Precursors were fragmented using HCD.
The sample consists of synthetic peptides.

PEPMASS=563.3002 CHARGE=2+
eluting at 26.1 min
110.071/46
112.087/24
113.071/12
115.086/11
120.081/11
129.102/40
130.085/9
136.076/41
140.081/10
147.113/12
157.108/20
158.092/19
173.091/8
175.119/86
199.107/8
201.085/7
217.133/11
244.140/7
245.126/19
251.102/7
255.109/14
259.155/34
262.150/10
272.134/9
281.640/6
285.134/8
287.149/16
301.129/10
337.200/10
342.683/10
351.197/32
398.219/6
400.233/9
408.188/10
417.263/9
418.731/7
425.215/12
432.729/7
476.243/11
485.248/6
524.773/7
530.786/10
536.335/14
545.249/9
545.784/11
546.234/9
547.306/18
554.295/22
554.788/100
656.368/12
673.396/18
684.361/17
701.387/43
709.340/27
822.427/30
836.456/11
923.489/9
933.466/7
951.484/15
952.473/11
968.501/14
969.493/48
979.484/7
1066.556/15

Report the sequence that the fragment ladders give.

For the precursor at m/z 563.3002 in charge state 2+, the neutral mass is 1124.586 Da.

y series (read from the C-terminus; start 19.018, water plus a proton):
y1 175.119: +156.101 = R
y2 262.150: +87.031 = S
y3 425.215: +163.065 = Y
y5 709.340: +284.125 = tentatively F + H, order unknown
y6 822.427: +113.087 = L/I
y7 969.493: +147.066 = F
Between the last y ion and the whole peptide (MH+): 156.10 = R

Series: b; read from: N-terminus; start: a proton (1.007):
b? 417.263: +416.256 = a gap that this step does not resolve
b? 701.387: +284.124 = tentatively F + H, order unknown
b? 951.484: +250.097 = tentatively S + Y, order unknown
Delta mass, final b ion to full peptide (MH+ minus water): 156.10 = R

So far the sequence reads RFL[284.124 Da]YSR, with masses in place of the unread parts. Each L may be isoleucine.

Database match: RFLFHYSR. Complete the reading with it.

FH accounts for the 284.124 gap (calc. 284.127).
Its calculated mass is 1124.588 Da, and the precursor gives 1124.586.

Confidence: firm
Annotated peaks: y1 175.119, y2 262.150, y3 425.215, y4 2+ 281.640, y5 709.340, y6 822.427, y7 969.493, y7 2+ 485.248, b3 417.263, b5 701.387, b5 2+ 351.197, b6 2+ 432.729, b7 951.484, b7 2+ 476.243, y1-H2O 157.108, y1-NH3 158.092, y2-H2O 244.140, y2-NH3 245.126, y3-NH3 408.188, y4-NH3 545.249, y7-NH3 952.473, b2-NH3 287.149, b3-NH3 400.233, b4-NH3 547.306, b5-NH3 684.361, b5-NH3 2+ 342.683, b7-H2O 933.466, a5 673.396, a7 923.489, prec-H2O 2+ 554.295, prec-NH3 2+ 554.788, int YS 251.102, int FH 285.134, int HY 301.129, int LFH 398.219, imm H 110.071, imm R-NH3 112.087, imm F 120.081, imm Y 136.076